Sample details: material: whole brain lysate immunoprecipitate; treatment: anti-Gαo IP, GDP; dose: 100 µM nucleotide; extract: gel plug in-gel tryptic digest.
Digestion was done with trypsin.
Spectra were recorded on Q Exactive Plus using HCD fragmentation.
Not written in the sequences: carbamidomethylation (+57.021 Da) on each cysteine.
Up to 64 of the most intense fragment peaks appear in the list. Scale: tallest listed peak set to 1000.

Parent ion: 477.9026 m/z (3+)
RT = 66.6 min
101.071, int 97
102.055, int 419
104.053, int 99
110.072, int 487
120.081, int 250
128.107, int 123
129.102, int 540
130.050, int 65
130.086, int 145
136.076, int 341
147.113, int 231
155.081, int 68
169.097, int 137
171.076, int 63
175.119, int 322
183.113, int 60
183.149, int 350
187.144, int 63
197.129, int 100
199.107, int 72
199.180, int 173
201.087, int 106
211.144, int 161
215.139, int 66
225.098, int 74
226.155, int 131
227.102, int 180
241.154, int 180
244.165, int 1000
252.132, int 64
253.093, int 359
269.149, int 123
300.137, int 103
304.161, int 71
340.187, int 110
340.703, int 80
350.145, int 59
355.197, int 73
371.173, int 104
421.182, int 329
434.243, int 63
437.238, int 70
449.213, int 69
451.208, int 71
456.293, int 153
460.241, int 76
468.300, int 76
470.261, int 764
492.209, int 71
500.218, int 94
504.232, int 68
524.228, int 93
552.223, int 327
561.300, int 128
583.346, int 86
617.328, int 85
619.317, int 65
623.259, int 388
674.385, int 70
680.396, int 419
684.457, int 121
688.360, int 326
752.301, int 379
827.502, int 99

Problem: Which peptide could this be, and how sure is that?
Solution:
#1 DHPAMAEPLPEPK (very strong)

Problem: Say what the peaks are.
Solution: 147.11 y1+; 244.17 y2+; 470.26 y4+; 583.35 y5+; 680.40 y6+; 340.70 y6++; 253.09 b2+; 350.15 b3+; 421.18 b4+; 552.22 b5+; 623.26 b6+; 752.30 b7+; 129.10 y1-H2O+; 130.09 y1-NH3+; 226.16 y2-H2O+; 355.20 y3-H2O+; 225.10 a2+; 524.23 a5+; 169.10 internal-PA; 183.15 internal-PL-CO; 199.11 internal-EP-CO; 201.09 internal-AE; 211.14 internal-PL; 227.10 internal-EP; 300.14 internal-PAM; 340.19 internal-EPL; 371.17 internal-PAMA; 437.24 internal-EPLP; 500.22 internal-PAMAE; 102.06 imm. E; 104.05 imm. M; 110.07 imm. H

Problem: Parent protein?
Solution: Ras/Rap GTPase-activating protein SynGAP (Syngap1, F6SEU4), residues 1273 to 1285.

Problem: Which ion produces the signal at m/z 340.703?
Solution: The peak at m/z 340.703 is y6++: the last 6 residues (PLPEPK), charge 2+.

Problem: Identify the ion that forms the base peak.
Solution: m/z 244.165 is assigned as y2+, that is, the last 2 residues (PK), charge 1+.

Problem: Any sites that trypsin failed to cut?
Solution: None present.